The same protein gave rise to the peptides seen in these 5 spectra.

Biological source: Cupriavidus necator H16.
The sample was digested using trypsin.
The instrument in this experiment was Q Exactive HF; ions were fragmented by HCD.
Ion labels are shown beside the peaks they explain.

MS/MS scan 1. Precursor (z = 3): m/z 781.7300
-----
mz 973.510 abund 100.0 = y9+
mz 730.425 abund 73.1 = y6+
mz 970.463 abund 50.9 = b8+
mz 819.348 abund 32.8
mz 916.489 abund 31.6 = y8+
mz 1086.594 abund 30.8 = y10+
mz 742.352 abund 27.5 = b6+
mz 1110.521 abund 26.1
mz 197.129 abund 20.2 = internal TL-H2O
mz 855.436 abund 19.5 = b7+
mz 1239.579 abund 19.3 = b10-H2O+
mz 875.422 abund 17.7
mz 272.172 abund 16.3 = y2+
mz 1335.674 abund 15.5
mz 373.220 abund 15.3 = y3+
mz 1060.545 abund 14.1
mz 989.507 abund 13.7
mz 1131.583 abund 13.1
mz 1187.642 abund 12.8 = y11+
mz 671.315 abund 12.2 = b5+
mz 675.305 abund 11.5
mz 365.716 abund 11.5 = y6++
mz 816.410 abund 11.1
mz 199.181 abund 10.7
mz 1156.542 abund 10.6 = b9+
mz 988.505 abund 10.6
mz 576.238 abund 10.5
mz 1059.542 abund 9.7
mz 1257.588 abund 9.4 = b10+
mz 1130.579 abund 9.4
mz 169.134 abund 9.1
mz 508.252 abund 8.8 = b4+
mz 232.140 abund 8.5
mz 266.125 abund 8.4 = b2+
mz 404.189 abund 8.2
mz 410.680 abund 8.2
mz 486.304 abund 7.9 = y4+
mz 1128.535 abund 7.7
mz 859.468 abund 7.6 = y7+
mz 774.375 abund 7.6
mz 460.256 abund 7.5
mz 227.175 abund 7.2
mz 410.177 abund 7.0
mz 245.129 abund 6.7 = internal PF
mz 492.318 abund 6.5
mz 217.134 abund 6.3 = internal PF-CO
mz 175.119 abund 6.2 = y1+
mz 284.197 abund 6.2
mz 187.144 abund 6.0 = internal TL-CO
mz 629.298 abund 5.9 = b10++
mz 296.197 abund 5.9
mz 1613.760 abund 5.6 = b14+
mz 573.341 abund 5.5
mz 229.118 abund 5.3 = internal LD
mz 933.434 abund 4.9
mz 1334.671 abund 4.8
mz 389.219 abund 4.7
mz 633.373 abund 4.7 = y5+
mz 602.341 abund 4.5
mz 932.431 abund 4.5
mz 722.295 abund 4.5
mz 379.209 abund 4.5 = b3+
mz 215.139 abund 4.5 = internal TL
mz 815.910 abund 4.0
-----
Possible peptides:
* HQLEYALDWTLGGEPFLTPR	99%
Probably co-isolated: ILGFAALTVVGDGDGR, charge 2, m/z 780.92; its peaks: b2+ 227.175, y2+ 232.140, b3+ 284.197, y4+ 404.189, b6+ 573.341, y6+ 576.238, y7+ 675.305, y8+ 774.375, y9+ 875.422, y10+ 988.505, y11+ 1059.542, y12+ 1130.579, y14+ 1334.671

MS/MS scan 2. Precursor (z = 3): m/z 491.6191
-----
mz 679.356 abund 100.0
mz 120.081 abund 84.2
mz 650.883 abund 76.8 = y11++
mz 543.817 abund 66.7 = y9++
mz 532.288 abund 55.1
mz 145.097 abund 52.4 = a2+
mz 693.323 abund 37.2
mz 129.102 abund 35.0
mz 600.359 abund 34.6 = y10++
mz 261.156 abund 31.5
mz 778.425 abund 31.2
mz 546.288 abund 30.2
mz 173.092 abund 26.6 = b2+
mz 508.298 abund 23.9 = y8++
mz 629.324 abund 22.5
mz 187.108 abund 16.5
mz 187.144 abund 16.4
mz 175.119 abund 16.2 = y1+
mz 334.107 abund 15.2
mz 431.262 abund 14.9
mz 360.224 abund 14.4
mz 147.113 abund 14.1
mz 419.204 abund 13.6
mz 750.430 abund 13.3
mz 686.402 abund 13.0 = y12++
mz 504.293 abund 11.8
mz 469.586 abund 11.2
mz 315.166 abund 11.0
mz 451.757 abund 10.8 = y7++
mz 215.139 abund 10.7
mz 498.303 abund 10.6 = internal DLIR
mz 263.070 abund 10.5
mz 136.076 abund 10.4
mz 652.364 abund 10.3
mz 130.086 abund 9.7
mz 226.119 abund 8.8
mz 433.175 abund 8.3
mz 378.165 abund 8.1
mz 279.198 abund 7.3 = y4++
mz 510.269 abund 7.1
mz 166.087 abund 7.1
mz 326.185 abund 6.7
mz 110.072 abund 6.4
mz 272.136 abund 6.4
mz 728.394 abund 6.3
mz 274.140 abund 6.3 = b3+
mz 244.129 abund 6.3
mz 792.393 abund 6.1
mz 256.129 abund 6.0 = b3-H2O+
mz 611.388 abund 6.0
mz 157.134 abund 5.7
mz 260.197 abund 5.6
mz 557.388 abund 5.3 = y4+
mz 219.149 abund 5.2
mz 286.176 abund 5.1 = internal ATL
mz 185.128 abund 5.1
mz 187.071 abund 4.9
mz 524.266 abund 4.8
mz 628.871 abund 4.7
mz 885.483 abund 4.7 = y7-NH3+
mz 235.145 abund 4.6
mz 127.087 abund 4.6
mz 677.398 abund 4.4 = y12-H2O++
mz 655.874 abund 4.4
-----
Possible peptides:
* TATLALTEDLIRR	99%
Probably co-isolated: DRFLFVM[Oxidation]DAVNK, charge 3, m/z 490.92; its peaks: y1+ 147.113, y2+ 261.156, b2+ 272.136, y3+ 360.224, b3+ 419.204, y4+ 431.262, b4+ 532.288, y5+ 546.288, b5+ 679.356, y6+ 693.323, b6+ 778.425, y7+ 792.393

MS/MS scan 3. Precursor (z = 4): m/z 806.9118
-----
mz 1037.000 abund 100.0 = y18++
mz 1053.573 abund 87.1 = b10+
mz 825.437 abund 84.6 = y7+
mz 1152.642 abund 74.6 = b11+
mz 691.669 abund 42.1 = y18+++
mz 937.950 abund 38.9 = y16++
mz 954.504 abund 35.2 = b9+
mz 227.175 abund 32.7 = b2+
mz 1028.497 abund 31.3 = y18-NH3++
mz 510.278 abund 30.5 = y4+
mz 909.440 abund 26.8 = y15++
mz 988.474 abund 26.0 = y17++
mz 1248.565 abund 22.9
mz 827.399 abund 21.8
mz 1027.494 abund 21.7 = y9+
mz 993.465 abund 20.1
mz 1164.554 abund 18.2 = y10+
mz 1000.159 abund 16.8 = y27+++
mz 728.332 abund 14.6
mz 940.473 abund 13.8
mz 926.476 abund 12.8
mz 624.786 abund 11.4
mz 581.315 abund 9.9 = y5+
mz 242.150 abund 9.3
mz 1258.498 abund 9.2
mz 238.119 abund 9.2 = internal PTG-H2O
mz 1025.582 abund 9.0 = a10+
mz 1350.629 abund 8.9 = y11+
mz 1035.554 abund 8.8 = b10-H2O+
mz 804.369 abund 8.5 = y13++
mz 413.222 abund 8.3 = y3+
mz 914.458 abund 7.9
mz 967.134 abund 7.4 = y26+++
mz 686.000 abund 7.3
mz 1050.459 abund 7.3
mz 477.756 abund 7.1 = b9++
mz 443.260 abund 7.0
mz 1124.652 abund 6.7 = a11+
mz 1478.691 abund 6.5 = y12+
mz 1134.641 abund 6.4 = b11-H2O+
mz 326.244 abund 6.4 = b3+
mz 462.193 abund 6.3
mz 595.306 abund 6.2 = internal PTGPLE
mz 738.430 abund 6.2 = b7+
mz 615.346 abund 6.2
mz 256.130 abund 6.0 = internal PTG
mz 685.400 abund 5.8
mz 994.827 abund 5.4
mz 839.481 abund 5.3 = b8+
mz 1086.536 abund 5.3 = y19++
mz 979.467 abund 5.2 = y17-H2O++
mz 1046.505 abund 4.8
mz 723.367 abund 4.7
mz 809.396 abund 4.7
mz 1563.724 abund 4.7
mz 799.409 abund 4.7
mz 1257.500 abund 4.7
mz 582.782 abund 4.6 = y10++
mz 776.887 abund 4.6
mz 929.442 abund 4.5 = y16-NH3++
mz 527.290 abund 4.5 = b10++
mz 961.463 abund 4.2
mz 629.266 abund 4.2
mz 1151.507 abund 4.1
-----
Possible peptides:
* LLVFAGHTDVVPTGPLEQWHSDPFAPTHR	99%

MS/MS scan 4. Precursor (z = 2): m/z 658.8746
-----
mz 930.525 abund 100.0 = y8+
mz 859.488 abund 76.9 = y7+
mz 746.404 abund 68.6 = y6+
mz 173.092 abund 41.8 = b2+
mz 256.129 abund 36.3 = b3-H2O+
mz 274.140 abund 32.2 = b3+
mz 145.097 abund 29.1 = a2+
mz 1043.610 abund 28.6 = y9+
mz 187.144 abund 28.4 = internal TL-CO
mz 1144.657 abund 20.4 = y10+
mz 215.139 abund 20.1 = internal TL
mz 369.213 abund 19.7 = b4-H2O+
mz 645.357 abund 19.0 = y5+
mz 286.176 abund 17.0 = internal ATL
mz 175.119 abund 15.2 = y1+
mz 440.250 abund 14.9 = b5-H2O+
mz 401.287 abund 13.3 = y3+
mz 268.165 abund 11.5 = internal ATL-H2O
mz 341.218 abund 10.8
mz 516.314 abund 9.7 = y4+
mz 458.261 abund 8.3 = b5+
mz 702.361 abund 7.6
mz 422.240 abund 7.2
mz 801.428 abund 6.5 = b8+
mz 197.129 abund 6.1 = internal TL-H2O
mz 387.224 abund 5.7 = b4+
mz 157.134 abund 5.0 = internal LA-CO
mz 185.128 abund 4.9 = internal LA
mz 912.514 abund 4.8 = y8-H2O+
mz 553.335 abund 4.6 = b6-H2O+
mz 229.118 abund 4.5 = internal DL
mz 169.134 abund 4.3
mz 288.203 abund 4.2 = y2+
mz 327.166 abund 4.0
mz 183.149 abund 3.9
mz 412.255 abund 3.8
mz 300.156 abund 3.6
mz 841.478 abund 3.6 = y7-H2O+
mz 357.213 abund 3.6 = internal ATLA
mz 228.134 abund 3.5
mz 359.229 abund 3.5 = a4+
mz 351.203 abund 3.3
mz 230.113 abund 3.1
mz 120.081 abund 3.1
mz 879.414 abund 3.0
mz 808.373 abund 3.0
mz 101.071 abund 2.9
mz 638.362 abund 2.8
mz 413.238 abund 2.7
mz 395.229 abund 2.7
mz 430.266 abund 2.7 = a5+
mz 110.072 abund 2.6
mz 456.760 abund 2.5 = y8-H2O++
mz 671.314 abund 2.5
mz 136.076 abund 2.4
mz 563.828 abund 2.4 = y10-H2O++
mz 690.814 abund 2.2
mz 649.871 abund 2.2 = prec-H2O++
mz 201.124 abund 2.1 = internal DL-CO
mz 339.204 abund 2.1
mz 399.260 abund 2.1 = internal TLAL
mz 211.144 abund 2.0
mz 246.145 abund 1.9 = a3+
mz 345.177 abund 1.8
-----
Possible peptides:
* TATLALTEDLIR	99%

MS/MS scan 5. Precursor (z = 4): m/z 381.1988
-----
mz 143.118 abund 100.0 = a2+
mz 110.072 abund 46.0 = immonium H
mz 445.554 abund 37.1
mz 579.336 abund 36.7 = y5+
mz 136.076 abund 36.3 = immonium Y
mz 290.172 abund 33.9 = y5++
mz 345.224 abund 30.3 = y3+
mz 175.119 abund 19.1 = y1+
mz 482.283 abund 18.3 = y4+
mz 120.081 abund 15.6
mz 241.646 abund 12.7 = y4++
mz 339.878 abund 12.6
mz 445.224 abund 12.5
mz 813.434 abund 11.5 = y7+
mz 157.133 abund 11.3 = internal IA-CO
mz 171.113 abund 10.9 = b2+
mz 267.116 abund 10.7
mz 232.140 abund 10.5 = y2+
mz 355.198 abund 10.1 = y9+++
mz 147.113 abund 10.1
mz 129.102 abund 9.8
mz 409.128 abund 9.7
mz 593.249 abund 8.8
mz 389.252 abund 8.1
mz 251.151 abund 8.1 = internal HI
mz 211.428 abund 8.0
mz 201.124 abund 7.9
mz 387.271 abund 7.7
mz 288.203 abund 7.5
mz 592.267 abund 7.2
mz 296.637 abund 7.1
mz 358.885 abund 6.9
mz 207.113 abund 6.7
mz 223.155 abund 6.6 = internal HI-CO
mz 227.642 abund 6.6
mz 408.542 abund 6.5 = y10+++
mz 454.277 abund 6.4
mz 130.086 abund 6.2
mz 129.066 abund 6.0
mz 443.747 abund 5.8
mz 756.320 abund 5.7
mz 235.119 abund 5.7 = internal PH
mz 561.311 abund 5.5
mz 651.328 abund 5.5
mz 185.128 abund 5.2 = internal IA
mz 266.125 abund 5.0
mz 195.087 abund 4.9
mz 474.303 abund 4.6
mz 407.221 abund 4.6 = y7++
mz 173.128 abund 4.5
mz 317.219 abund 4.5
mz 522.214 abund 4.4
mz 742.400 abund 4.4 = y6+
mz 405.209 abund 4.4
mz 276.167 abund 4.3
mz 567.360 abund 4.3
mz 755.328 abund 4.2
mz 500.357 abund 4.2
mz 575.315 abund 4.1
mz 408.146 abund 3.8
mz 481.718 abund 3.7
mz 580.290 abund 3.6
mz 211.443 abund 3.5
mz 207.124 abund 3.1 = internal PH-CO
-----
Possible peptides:
* GIQC[Carbamidomethyl]HIAYPHLGR	99%

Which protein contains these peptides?
Succinyl-diaminopimelate desuccinylase (dapE, Q0KA02).

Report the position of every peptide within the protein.
TATLALTEDLIR (2-13), TATLALTEDLIRR (2-14), LLVFAGHTDVVPTGPLEQWHSDPFAPTHR (68-96), GIQCHIAYPHLGR (197-209), HQLEYALDWTLGGEPFLTPR (286-305).

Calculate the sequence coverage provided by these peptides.
Covered residues: 75/383 (20%).